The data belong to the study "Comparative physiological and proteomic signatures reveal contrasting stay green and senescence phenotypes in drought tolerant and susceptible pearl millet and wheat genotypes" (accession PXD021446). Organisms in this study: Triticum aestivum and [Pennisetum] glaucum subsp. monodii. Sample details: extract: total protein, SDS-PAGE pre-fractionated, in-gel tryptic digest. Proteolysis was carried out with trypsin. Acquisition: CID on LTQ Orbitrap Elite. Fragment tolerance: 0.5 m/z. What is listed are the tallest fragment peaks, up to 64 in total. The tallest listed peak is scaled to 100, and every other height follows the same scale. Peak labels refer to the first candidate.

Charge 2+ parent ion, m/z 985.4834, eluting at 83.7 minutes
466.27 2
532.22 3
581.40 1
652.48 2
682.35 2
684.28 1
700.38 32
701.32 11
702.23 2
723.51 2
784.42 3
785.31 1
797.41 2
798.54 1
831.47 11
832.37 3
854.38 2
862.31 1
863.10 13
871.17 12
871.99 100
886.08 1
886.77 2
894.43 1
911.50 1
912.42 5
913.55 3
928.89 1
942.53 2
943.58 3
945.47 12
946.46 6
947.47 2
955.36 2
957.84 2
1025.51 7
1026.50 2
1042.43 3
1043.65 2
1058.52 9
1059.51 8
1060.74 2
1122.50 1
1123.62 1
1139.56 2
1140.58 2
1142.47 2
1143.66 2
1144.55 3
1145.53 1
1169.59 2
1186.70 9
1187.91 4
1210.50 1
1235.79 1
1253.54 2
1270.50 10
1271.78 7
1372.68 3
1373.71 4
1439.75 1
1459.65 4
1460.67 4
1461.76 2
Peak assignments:
532.22 → y6
700.38 → y8
831.47 → y9
945.47 → y10
1058.52 → y11
1186.70 → y12
1372.68 → y13
1459.65 → y14
784.42 → b7
912.42 → b8
1025.51 → b9
1139.56 → b10
1270.50 → b11
1253.54 → b11-NH3
701.32 → y8 isotope
785.31 → b7 isotope
832.37 → y9 isotope
913.55 → b8 isotope
946.46 → y10 isotope
1026.50 → b9 isotope
1140.58 → b10 isotope
1460.67 → y14 isotope
First choice: LDPGQSWQLNMPAGTAGAR
How sure: confident
Modified residues: none; Chemical formula: C84H132N26O27S; Mass error: +2.4 ppm; Intensity explained: 41%; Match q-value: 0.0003; Precursor neutral mass: 1968.952 Da; Order taken from the database: L1-Q5, P12-A13, G14-R19